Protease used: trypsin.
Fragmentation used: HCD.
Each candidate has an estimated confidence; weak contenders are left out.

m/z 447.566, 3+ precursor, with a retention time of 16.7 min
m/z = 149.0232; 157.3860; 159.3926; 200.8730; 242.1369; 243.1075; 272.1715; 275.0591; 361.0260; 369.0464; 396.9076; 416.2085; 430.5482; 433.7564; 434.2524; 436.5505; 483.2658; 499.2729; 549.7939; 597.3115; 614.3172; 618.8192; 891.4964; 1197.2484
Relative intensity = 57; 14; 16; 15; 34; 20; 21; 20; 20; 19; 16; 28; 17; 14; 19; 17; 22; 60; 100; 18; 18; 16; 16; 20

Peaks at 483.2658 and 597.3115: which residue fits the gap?
It works out to 114.0457, which fits asparagine (N) (residue mass 114.0429).

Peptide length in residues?
11 residues long.

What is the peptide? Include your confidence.
NQTMIRNPNPR - 0.99

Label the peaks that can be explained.
549.7939 is y9^2+ | 499.2729 is y8^2+ | 242.1369 is y4^2+ | 483.2658 is y4 | 272.1715 is y2 | 243.1075 is b2 | 597.3115 is y5 | 433.7564 is y7^2+

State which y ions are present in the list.
y2, y4, y5, y7, y8 and y9.

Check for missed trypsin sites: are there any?
1 skipped, after R6.